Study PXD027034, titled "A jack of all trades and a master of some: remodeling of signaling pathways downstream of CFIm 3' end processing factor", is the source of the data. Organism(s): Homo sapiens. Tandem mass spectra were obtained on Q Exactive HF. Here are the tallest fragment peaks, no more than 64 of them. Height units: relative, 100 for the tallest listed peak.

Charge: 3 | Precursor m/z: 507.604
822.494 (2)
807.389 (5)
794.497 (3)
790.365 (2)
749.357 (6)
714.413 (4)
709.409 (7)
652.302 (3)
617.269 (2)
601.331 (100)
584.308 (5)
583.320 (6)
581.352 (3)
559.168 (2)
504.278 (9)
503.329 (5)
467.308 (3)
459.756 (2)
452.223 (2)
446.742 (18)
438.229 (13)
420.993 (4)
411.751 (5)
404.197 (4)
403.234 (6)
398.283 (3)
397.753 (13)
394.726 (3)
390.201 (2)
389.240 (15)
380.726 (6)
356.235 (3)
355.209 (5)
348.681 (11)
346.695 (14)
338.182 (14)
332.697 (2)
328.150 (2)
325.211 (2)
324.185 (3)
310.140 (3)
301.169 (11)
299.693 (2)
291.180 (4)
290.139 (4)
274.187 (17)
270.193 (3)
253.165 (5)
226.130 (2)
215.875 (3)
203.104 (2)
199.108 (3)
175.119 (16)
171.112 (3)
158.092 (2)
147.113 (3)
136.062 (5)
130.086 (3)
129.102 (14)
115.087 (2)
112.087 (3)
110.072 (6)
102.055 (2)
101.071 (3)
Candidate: IRKS(ph)NQIPTEVR
Confidence in the match: very high
PTMs: phosphorylation on S4
Calculated monoisotopic mass: 1519.7872 Da
Share of listed intensity explained: 56%
Taxon: Homo sapiens
Neutral mass: 1519.790 Da
Labelled peaks:
101.071 → Q immonium
102.055 → E immonium
112.087 → R-NH3 immonium
158.092 → y1-NH3
171.112 → internal PT-CO
175.119 → y1
199.108 → internal PT
253.165 → b2-NH3
270.193 → b2
274.187 → y2
291.180 → b5-H3PO4 2+
301.169 → y5 2+
310.140 → internal PTE-H2O
328.150 → internal PTE
355.209 → b6-H3PO4 2+
398.283 → b3
403.234 → y3
404.197 → b6 2+
411.751 → b7-H3PO4 2+
452.223 → b7-NH3 2+
467.308 → b4-H3PO4
504.278 → y4
581.352 → b5-H3PO4
583.320 → y5-H2O
584.308 → y5-NH3
601.331 → y5
709.409 → b6-H3PO4
714.413 → y6
790.365 → b6-NH3
807.389 → b6
822.494 → b7-H3PO4